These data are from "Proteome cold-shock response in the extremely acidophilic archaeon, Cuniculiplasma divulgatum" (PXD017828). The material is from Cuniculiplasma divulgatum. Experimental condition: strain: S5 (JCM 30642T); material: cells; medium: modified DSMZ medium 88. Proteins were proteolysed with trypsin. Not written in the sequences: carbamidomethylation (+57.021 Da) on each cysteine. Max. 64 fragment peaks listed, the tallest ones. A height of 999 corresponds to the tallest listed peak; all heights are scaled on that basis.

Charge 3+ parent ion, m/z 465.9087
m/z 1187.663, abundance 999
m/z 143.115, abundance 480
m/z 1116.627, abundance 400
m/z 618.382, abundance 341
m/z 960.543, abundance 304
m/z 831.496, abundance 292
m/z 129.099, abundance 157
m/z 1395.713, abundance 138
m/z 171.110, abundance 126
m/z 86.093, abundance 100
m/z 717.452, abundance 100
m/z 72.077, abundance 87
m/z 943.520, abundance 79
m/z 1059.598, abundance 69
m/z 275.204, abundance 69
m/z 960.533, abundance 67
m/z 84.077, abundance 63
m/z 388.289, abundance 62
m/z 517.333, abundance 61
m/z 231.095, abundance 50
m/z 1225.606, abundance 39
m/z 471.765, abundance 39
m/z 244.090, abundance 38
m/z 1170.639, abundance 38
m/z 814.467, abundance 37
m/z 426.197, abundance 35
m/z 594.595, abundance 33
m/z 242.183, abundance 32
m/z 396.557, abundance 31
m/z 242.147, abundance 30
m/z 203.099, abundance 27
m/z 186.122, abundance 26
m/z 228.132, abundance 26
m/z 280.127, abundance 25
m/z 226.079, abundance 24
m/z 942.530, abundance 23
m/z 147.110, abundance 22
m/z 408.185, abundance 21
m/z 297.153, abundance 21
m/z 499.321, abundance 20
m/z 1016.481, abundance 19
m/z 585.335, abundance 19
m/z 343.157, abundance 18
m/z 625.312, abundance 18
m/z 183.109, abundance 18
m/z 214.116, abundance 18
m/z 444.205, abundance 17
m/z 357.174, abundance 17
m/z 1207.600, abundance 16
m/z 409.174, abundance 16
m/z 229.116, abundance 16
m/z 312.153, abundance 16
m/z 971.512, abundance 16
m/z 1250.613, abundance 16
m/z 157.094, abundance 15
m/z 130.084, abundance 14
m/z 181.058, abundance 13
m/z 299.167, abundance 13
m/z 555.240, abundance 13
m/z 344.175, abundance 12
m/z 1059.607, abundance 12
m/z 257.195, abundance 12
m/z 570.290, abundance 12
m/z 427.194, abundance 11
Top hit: GLAGVENVTELKK with a calcium ion in place of two protons (+37.947 Da); the site is not settled (confidence 0.90)
Source protein: Glycogen phosphorylase, muscle form (PYGM, P00489) | Observed mass: 1394.704 Da
Assignments:
130.08,y1-NH3
143.12,a2
147.11,y1
171.11,b2
228.13,internal-AGV
242.15,b3
257.20,y2-H2O
275.20,y2
299.17,b4
388.29,y3
444.21,internal-NVTE
499.32,y4-H2O
517.33,y4
618.38,y5
625.31,b12^2
717.45,y6
814.47,y7-NH3
831.50,y7
1207.60,y11-H2O
1225.61,y11
1395.71,precursor